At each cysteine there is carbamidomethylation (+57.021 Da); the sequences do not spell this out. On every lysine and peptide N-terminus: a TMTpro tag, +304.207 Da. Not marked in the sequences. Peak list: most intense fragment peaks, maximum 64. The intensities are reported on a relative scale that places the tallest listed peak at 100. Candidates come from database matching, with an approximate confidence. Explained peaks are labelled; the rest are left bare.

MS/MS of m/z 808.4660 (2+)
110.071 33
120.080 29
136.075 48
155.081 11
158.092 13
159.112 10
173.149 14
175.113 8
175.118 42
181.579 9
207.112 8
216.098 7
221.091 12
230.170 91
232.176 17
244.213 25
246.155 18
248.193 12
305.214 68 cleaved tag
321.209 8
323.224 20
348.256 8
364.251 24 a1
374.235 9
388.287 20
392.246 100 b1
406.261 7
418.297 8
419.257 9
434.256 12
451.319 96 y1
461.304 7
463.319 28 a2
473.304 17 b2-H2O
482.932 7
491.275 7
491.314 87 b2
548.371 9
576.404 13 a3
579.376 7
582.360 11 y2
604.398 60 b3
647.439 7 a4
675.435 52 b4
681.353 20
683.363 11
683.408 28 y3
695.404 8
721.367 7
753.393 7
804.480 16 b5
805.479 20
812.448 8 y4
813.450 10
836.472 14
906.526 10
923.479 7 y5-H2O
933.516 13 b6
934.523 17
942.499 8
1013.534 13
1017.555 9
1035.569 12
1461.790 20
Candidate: SVIAEETMK, probability 0.99
Modified residues: only the fixed ones | Formula: C58[13C]14H124N12[15N]4O22S | Theoretical neutral mass: 1614.9148 Da | Mass error: +1.6 ppm | Explained intensity: 46% | Cleavages seen: 8 of 8 | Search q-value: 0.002 | Protein match: Solute carrier organic anion transporter family member 2A1 (Slco2a1, Q9EPT5)

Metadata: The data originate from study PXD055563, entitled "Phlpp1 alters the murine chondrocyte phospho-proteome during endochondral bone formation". Sample origin: Mus musculus. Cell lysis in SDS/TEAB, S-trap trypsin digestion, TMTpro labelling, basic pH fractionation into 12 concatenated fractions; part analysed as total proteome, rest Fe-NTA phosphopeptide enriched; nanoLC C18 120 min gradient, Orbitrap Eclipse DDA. Experimental condition: material: chondrocytes; extract: total protein (unenriched); fraction: 01. enzyme=trypsin.